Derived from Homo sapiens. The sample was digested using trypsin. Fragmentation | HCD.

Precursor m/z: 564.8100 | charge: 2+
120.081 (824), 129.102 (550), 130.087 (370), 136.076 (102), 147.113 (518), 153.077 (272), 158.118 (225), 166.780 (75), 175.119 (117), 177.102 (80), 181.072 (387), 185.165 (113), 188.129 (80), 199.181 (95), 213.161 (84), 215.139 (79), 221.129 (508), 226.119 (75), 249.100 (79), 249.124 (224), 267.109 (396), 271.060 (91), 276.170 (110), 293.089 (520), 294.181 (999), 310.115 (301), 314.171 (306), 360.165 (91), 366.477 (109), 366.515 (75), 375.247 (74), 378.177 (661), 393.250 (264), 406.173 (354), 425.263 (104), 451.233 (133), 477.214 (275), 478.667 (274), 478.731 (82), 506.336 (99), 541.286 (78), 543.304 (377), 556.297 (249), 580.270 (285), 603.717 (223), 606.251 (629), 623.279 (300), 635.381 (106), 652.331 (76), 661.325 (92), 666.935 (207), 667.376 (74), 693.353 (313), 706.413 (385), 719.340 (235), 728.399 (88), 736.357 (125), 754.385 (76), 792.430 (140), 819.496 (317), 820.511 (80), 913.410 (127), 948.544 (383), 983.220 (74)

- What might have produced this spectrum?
  [+43.0058]-HELAEIVFK - firm

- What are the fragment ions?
  y1 +K = 147.113 | y2 +F = 294.181 | y3 +V = 393.250 | y4 +I = 506.336 | y5 +E = 635.381 | y6 +A = 706.413 | y7 +L = 819.496 | y8 +E = 948.544 | b1 +[+43.0058]-H = 181.072 | b2 +E = 310.115 | b5 +LAE = 623.279 | b6 +I = 736.357 | y1-18 = 129.102 | y1-17 = 130.087 | y2-18 = 276.170 | a1 = 153.077 | precursor-17^2+ = 556.297 | internal-ELA = 314.171 | imm. F = 120.081

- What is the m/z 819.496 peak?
  Ion y7 is the peak at m/z 819.496: the last 7 residues (LAEIVFK), charge 1+.

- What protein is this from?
  Small ribosomal subunit protein uS17m (MRPS17, Q9Y2R5), residues 79 to 87.